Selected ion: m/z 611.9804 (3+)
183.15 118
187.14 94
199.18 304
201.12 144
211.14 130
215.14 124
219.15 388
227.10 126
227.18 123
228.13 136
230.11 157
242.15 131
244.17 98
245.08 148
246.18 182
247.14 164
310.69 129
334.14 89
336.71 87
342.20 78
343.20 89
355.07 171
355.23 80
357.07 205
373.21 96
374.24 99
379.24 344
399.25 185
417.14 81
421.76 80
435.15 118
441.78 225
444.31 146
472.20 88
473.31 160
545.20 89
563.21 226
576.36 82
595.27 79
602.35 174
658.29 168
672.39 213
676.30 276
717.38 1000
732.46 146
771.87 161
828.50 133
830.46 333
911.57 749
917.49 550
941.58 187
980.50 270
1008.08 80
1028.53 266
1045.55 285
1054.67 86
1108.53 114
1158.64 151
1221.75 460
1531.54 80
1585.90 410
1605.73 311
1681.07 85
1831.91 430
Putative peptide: DSMTQILQSIDEVQVK - 99%
Modified residues: none
Elemental formula: C77H132N20O29S
Calculated monoisotopic mass: 1832.9190 Da
Bond coverage: 11 of 15
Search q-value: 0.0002
Protein match: Mannosyltransferase KTR6 (KTR6, P54070)
Residues: 129-144
Taxon: Saccharomyces cerevisiae
Precursor neutral mass: 1832.919 Da
Order taken from the database: D1-T4, V15-K16
Peaks accounted for: y2 = 246.18, y3 = 374.24, y4 = 473.31, y5 = 602.35, y6 = 717.38, y7 = 830.46, y8 = 917.49, y9 = 1045.55, y10 = 1158.64, b4 = 435.15, b5 = 563.21, b6 = 676.30, y9-NH3 = 1028.53, b4-H2O = 417.14, b5-H2O = 545.20, b6-H2O = 658.29, int. TQI = 343.20, int. QIL = 355.23, int. DEVQ = 472.20

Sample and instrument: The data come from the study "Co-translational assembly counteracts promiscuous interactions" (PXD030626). Sample species: Saccharomyces cerevisiae. The study asks whether structural motifs in yeast nucleoporins drive co-translational assembly of nuclear pore subcomplexes. Quantitative mass spectrometry of StrepII-tagged Nsp1 pull-downs compared complex composition between Nup57 wild-type and Nup57 mutant strains (alpha-beta domain deletion and CCS1 chimeras with Nup82). Sample conditions: material: affinity pull-down eluate. Cleaved with trypsin. Acquired on Orbitrap Fusion Lumos. Processing: isotope clusters collapsed and converted to charge 1; other peaks left as measured.